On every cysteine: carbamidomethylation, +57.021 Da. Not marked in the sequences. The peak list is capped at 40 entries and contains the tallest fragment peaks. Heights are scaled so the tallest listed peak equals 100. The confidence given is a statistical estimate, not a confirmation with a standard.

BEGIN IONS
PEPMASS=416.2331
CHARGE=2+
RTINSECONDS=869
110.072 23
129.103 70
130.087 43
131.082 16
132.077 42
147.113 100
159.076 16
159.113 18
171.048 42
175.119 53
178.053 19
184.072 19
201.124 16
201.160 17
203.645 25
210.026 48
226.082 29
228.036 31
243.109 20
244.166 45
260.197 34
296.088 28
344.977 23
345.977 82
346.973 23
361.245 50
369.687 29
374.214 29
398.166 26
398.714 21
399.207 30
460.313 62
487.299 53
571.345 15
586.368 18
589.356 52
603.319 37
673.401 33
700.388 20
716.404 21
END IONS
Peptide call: NQEVTIK (confidence 0.99)
PTMs: none
Elemental formula: C35H62N10O13
Precursor error: +2.2 ppm
Bond coverage: 5 of 6
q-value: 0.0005
Order not fixed by the main ion series: N1-Q2
Fragment assignments: 147.11: y1+, 129.10: y1-H2O+, 460.31: y4+, 589.36: y5+, 361.25: y3+, 130.09: y1-NH3+, 260.20: y2+, 226.08: b2-NH3+, 243.11: b2+, 700.39: y6-NH3+, 571.35: y5-H2O+

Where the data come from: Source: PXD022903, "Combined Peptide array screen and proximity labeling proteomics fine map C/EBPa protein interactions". Sample source (organism): Homo sapiens. The sample: strain: NB4; material: cells; extract: neutravidin pulldown of biotinylated proteins; method: BioID, label-free DDA, Q Exactive HF-X. Proteins were cut into peptides with trypsin. Precursors were fragmented using HCD.